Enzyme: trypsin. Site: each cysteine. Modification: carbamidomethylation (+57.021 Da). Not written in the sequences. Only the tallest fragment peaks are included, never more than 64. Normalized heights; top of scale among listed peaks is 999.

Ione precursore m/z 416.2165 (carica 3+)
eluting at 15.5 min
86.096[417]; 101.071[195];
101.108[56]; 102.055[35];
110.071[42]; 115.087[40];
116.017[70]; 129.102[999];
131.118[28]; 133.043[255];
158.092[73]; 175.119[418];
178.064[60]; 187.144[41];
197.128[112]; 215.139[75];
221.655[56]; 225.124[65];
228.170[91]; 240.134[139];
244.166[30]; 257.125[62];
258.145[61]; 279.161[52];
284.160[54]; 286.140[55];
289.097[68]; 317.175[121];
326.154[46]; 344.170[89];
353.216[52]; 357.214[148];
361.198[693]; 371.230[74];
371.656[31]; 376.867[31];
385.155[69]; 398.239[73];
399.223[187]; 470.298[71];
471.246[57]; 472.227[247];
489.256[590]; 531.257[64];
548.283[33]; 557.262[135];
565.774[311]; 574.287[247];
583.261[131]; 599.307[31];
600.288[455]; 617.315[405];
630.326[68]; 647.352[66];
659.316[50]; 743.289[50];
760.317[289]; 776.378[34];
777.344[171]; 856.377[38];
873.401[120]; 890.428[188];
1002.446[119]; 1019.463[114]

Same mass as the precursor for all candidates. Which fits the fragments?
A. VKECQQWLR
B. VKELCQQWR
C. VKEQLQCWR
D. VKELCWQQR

Selected: B, VKELCQQWR.

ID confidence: very high
Matched peaks:
86.096: immonium L/I
101.071: immonium Q
101.108: immonium K
102.055: immonium E
133.043: immonium C(cam)
158.092: y1-17
175.119: y1
228.170: b2
240.134: int KE-18
257.125: int QQ
258.145: int KE
289.097: int CQ
344.170: y2-17
353.216: int KEL-18
357.214: b3
361.198: y2
371.230: int KEL
470.298: b4
471.246: y3-18
472.227: y3-17
489.256: y3
531.257: int KELC
565.774: y8-17^2
574.287: y8^2
599.307: y4-18
600.288: y4-17
617.315: y4
630.326: b5
760.317: y5-17
777.344: y5
873.401: y6-17
890.428: y6
1002.446: y7-17
1019.463: y7